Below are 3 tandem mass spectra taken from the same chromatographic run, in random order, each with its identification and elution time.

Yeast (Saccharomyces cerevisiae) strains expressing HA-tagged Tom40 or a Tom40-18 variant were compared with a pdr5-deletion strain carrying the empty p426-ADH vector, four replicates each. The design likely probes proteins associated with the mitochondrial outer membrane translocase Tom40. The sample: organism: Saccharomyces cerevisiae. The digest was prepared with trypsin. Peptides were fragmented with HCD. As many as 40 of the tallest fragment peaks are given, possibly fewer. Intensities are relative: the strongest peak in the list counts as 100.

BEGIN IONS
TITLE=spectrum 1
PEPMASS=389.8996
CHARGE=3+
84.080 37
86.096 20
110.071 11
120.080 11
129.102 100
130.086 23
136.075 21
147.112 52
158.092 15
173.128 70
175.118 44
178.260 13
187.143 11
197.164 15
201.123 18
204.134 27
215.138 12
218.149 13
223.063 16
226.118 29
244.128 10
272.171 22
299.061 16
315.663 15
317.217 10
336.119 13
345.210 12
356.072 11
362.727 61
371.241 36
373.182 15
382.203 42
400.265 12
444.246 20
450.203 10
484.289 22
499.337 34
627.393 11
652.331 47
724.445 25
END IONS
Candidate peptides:
#1 SLKDPQVKPR, firm
Peak assignments: imm(K-NH3) at 84.080; imm(L/I) at 86.096; y(1)-NH3 at 158.092; a(2) at 173.128; y(1) at 175.118; b(2) at 201.123; int(PQ) at 226.118; int(KD) at 244.128; y(2) at 272.171; y(6) 2+ at 362.727; y(3) at 400.265; b(4) at 444.246; y(8) 2+ at 484.289; y(4) at 499.337; y(5) at 627.393; b(6)-NH3 at 652.331; y(6) at 724.445
RT: 43.4 min

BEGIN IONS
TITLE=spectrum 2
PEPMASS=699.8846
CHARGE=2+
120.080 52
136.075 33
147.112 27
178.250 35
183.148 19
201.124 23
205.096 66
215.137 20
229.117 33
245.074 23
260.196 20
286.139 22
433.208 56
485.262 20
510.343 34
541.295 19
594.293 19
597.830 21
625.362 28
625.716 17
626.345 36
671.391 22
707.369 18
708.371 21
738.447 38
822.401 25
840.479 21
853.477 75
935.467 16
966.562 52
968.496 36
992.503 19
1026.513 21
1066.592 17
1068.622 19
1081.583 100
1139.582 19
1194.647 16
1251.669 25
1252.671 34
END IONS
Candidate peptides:
#1 FGLDLDLDHLLK, firm
Peak assignments: imm(F) at 120.080; y(1) at 147.112; int(LD-CO) at 201.124; b(2) at 205.096; int(LD) at 229.117; y(2) at 260.196; int(GLD) at 286.139; b(4) at 433.208; y(4) at 510.343; y(9) 2+ at 541.295; y(10) 2+ at 597.830; y(5) at 625.362; y(11) 2+ at 626.345; y(6) at 738.447; y(7) at 853.477; y(8) at 966.562; y(9) at 1081.583; b(10) at 1139.582; b(11) at 1252.671
RT: 106.1 min

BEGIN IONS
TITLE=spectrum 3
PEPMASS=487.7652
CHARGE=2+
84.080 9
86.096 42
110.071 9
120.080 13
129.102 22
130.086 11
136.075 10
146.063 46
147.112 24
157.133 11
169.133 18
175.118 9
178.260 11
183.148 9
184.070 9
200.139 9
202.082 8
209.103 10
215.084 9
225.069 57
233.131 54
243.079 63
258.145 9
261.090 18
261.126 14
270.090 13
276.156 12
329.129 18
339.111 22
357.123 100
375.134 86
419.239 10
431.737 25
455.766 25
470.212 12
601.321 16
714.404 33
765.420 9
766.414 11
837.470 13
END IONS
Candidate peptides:
#1 M(ox)ILDPLEK, firm
Peak assignments: imm(K-NH3) at 84.080; imm(L/I) at 86.096; y(1)-H2O at 129.102; y(1)-NH3 at 130.086; y(1) at 147.112; a(2) at 233.131; y(2)-H2O at 258.145; b(2) at 261.126; y(2) at 276.156; parent-CH4SO 2+ at 455.766; y(5) at 601.321; y(6) at 714.404
RT: 80.1 min